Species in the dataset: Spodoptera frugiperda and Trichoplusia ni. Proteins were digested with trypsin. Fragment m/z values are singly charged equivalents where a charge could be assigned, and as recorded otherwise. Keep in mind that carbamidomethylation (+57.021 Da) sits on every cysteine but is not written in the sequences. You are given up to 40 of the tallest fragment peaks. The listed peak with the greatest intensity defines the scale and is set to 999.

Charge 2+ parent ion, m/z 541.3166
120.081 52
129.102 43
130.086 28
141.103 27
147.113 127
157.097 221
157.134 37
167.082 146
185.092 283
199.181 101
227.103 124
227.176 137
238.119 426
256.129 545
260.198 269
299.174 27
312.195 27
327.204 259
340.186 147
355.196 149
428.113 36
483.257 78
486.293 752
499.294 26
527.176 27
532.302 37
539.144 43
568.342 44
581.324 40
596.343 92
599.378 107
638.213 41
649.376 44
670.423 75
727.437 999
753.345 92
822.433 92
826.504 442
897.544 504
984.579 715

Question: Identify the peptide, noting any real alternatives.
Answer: PSAVGALPEIK
Certainty: high, 99%
Could also be: none close

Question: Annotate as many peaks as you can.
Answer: 727.437 y7 | 486.293 y4 | 984.579 y10 | 256.129 b3 | 897.544 y9 | 826.504 y8 | 238.119 b3-18 | 185.092 b2 | 260.198 y2 | 327.204 a4 | 157.097 a2 | 355.196 b4 | 340.186 int. LPE | 167.082 b2-18 | 147.113 y1 | 227.103 int. PE | 599.378 y5 | 822.433 b9 | 596.343 b7 | 483.257 b6 | 670.423 y6 | 568.342 a7 | 129.102 y1-18 | 130.086 y1-17 | 299.174 int. AVGA

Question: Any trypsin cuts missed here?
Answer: No, none.

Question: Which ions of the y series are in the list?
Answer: y1, y2, y4, y5, y6, y7, y8, y9 and y10.

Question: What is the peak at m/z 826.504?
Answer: m/z 826.504 represents y8, namely the last 8 residues (VGALPEIK), charge 1+.